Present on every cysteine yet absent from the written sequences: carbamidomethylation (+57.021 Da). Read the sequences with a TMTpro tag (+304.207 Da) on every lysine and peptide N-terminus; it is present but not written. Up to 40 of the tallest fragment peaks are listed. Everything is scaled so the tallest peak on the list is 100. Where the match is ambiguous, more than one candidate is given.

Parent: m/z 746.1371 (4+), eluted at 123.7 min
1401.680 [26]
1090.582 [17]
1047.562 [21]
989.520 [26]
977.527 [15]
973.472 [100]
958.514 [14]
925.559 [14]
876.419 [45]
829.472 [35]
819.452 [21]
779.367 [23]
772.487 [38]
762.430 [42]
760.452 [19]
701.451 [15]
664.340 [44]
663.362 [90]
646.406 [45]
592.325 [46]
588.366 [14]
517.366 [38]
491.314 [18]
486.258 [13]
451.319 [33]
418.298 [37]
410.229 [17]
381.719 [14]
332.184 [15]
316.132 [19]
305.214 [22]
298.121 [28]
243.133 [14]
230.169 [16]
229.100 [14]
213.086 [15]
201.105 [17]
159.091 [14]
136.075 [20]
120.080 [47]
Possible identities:
  GTEAVGSTFLEAIPMSLPPDVEFNR, probable
Mods: only the fixed ones; Formula: C127[13C]7H210N30[15N]2O42S; Calculated mass: 2980.5177 Da; Precursor mass error: +0.5 ppm; Intensity explained: 57%; Protein match: Alpha-1-antiproteinase (SERPINA1, P34955); Position in protein: 366-390; Order not fixed by the main ion series: G1-E3, S7-I13, P14-L17, V21-R25
Peak assignments:
1401.680 [26] y_12
1090.582 [17] none
1047.562 [21] none
989.520 [26] b_8-H2O
977.527 [15] none
973.472 [100] y_8
958.514 [14] none
925.559 [14] none
876.419 [45] y_7
829.472 [35] none
819.452 [21] b_6
779.367 [23] y_6
772.487 [38] none
762.430 [42] b_5
760.452 [19] none
701.451 [15] none
664.340 [44] y_5
663.362 [90] b_4
646.406 [45] none
592.325 [46] b_3
588.366 [14] none
517.366 [38] none
491.314 [18] none
486.258 [13] none
451.319 [33] none
418.298 [37] none
410.229 [17] none
381.719 [14] none
332.184 [15] none
316.132 [19] int. PMS
305.214 [22] whole tag
298.121 [28] int. PMS-H2O
243.133 [14] int. LE
230.169 [16] none
229.100 [14] int. PM
213.086 [15] int. PD
201.105 [17] int. PM-CO
159.091 [14] none
136.075 [20] none
120.080 [47] imm. F

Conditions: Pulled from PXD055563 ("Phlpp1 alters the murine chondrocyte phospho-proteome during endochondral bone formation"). Sample source (organism): Mus musculus. Digest: trypsin. Instrument used: Orbitrap Fusion Lumos.